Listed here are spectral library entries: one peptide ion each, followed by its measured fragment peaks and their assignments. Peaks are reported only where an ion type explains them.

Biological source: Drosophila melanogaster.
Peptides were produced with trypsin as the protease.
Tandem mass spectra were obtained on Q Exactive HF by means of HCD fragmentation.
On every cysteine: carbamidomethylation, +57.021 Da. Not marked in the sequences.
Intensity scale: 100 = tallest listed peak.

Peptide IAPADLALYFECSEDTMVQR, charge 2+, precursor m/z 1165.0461
175.119: 11 [y1]
284.124: 59 [internal PAD]
303.178: 12 [y2]
397.205: 16 [internal PADL]
440.247: 10 [a5]
468.244: 40 [b5]
563.320: 10 [b6-H2O]
581.328: 37 [b6]
634.332: 42 [y5]
652.364: 8 [b7]
1125.459: 30 [y9]
1254.505: 30 [y10]
1401.581: 93 [y11]
1564.630: 100 [y12]
1677.712: 47 [y13]
1748.729: 31 [y14]
Reliability: very strong, 99%

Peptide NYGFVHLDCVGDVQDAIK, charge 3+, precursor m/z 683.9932
147.113: 21 [y1]
250.119: 100 [a2]
260.197: 7 [y2]
278.113: 18 [b2]
331.234: 8 [y3]
441.228: 9 [internal GFVH]
446.261: 6 [y4]
574.324: 14 [y5]
673.395: 28 [y6]
735.359: 14 [y13++]
845.439: 65 [y8]
886.931: 17 [y16++]
928.441: 7 [b8-H2O]
944.504: 6 [y9]
1104.540: 7 [y10]
1219.556: 23 [y11]
1332.637: 16 [y12]
Reliability: very strong, 99%

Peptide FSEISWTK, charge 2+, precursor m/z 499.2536
84.045: 12 [immonium E-H2O]
84.082: 7 [immonium K-NH3]
86.097: 36 [immonium L/I]
102.056: 7 [immonium E]
120.081: 100 [immonium F]
129.103: 10 [y1-H2O]
130.086: 6 [y1-NH3]
147.113: 10 [y1]
159.092: 8 [immonium W]
201.123: 5 [internal IS]
207.113: 22 [a2]
217.100: 6 [b2-H2O]
235.107: 7 [b2]
248.161: 11 [y2]
330.164: 2 [internal SEI]
346.139: 4 [b3-H2O]
434.238: 4 [y3]
521.271: 13 [y4]
634.359: 7 [y5]
745.390: 3 [y6-H2O]
763.402: 9 [y6]
832.427: 4 [y7-H2O]
850.429: 11 [y7]
Reliability: very strong, 99%

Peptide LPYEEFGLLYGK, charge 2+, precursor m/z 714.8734
120.081: 53 [immonium F]
129.102: 56 [y1-H2O]
130.087: 27 [y1-NH3]
136.076: 100 [immonium Y]
147.113: 34 [y1]
171.113: 8 [internal GL]
183.150: 44 [a2]
186.124: 9 [y2-H2O]
187.108: 9 [y2-NH3]
204.135: 58 [y2]
211.145: 30 [b2]
233.128: 73 [internal PY-CO]
259.093: 29 [internal EE]
261.124: 42 [internal PY]
284.199: 8 [internal GLL]
293.114: 8 [internal YE]
334.141: 8 [internal EFG]
367.198: 67 [y3]
390.165: 14 [internal PYE]
480.283: 26 [y4]
650.388: 36 [y6]
658.331: 55 [y11++]
797.456: 38 [y7]
836.397: 10 [b7]
926.495: 26 [y8]
949.477: 9 [b8]
1055.547: 47 [y9]
1218.591: 52 [y10]
Reliability: very strong, 99%

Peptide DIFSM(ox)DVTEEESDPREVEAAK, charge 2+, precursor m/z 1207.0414
201.123: 8 [a2]
229.117: 8 [b2]
289.187: 3 [y3]
350.102: 6 [internal SM(ox)D]
376.188: 2 [b3]
497.169: 7 [internal FSM(ox)D]
725.277: 5 [b6]
760.354: 2 [b7-CH4SO]
796.355: 1 [a7]
806.336: 2 [b7-H2O]
824.350: 3 [b7]
844.899: 2 [y15++]
881.477: 5 [y8-H2O]
899.497: 100 [y8]
1092.989: 2 [y19++]
1101.551: 2 [y10]
1198.020: 2 [p-H2O++]
1230.594: 3 [y11]
1359.629: 6 [y12]
1488.674: 8 [y13]
1589.740: 13 [y14]
1688.794: 5 [y15]
1803.811: 6 [y16]
Reliability: very strong, 99%

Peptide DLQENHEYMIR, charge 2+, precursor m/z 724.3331
101.071: 33 [immonium Q]
110.071: 5 [immonium H]
175.118: 48 [y1]
201.123: 100 [a2]
229.118: 29 [b2]
258.106: 15 [internal QE]
288.201: 16 [y2]
357.174: 12 [b3]
419.244: 23 [y3]
424.706: 7 [y6++]
537.247: 7 [y8-H2O++]
537.737: 12 [y8-NH3++]
546.247: 7 [y8++]
582.302: 40 [y4]
601.271: 31 [y9-H2O++]
601.767: 67 [y9-NH3++]
666.821: 14 [y10++]
711.348: 44 [y5]
715.319: 7 [p-H2O++]
715.824: 31 [p-NH3++]
848.404: 44 [y6]
866.359: 12 [b7]
945.416: 5 [y7-NH3]
962.452: 50 [y7]
1029.417: 7 [b8]
1074.470: 12 [y8-NH3]
1091.489: 67 [y8]
1202.520: 14 [y9-NH3]
1219.544: 20 [y9]
Reliability: very strong, 99%